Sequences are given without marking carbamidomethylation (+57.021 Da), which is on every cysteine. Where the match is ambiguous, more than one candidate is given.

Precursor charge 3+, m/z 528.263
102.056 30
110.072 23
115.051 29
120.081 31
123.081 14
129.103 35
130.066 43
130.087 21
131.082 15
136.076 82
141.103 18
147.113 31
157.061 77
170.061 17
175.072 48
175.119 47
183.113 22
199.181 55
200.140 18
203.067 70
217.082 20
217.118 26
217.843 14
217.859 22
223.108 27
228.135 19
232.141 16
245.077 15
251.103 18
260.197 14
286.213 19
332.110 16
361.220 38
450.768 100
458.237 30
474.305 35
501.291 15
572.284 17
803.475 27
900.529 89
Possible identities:
1. SDESYTPSK[GG]ISVR (prob. 0.99)
Molecular formula: C66H107N19O26; Theoretical neutral mass: 1581.7635 Da; Source protein: Anaphase-promoting complex subunit 10 (ANAPC10, Q9UM13); Observed mass: 1581.767 Da; Order not fixed by the main ion series: S1-D2, S4-Y5, S8-K9, S11-V12
Peaks accounted for: 102.056 (E immonium) | 136.076 (Y immonium) | 175.072 (a2) | 175.119 (y1) | 203.067 (b2) | 217.082 (internal ES) | 223.108 (internal SY-CO) | 245.077 (internal DE) | 251.103 (internal SY) | 332.110 (b3) | 361.220 (y3) | 450.768 (y7++) | 474.305 (y4) | 501.291 (y8++) | 803.475 (y6) | 900.529 (y7)

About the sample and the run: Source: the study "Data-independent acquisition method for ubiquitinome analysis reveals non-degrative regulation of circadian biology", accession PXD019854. Sample organism: Homo sapiens. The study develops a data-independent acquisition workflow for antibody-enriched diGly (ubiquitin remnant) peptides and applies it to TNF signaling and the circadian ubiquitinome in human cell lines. The sample: strain: U2OS; material: cells; treatment: MG132 (proteasome inhibitor); dose: 10 µM; time: 4 h; medium: DMEM with 10% fetal bovine serum; extract: diGly (K-ε-GG) antibody enrichment; fraction: pool P1. Protein digestion was performed with trypsin. These are HCD spectra acquired on Q Exactive.